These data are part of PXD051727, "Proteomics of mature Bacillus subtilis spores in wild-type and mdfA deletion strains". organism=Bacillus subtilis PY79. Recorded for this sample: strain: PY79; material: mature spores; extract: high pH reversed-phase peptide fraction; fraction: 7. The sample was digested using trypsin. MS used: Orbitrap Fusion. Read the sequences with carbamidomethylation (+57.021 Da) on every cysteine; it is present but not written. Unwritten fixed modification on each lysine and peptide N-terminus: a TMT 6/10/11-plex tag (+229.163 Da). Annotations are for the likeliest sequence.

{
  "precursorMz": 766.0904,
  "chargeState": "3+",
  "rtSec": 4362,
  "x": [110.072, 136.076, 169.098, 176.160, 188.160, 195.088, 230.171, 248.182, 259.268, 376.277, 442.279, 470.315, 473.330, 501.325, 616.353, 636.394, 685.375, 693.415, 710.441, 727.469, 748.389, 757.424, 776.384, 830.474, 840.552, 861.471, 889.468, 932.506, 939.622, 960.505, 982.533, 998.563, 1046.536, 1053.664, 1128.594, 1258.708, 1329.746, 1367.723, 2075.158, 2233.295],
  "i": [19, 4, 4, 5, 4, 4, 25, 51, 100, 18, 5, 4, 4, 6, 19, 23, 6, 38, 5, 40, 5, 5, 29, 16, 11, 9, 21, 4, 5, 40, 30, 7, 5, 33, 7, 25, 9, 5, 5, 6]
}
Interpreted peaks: 376.277 -> y1, 636.394 -> y3, 693.415 -> y4, 830.474 -> y5, 998.563 -> y7, 501.325 -> b3, 616.353 -> b4, 776.384 -> b5, 889.468 -> b6, 960.505 -> b7, 1128.594 -> b9, 1367.723 -> b12, 473.330 -> a3, 748.389 -> a5, 861.471 -> a6, 932.506 -> a7, 110.072 -> immonium H, 136.076 -> immonium Y, 230.171 -> tag ion
Assignment: TGIDCLAPALGS[Dehydrated]VHGPYK
Est. probability: 90%
Modified residues: dehydration on S12; Calculated monoisotopic mass: 2295.2451 Da; Precursor error: +1.9 ppm; Matched intensity: 45%; Bonds covered: 12 of 17; Source protein: Probable fructose-bisphosphate aldolase (fbaA, P13243); Neutral mass: 2295.249 Da